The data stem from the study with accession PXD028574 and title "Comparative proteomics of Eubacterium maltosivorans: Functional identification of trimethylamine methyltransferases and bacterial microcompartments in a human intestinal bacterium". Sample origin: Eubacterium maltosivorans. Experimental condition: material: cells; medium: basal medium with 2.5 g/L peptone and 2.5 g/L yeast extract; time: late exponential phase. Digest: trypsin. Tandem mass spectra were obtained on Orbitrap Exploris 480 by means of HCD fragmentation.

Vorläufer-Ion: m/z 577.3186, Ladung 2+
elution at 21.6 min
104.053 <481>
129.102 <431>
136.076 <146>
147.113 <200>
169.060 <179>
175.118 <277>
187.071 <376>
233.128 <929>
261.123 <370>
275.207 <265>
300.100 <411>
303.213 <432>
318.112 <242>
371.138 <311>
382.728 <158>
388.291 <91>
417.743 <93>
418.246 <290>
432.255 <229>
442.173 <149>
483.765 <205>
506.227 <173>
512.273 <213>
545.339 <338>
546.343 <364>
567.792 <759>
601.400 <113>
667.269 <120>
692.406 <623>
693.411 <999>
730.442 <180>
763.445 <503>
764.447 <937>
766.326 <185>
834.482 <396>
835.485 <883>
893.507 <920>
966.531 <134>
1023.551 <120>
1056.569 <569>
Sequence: PYYENVIKK
Chance of being right: 99%
Runners-up: -
Formula: C55H84N12O15
Monoisotopic mass: 1152.6179 Da
Precursor error: +4.1 ppm
Intensity explained: 30%
Bond coverage: 8 of 8
Organism: Eubacterium maltosivorans
Observed mass: 1152.623 Da
Peptide ends: one end was not made by the enzyme
Fragment annotation:
ion	m/z
a2	233.128
y7	893.507
y8	1056.569
y1-18	129.102
b2	261.123
y2	275.207
y1	147.113
y6	730.442
internal YENV	506.227
Y immonium	136.076
b5	667.269
y5	601.400
y3	388.291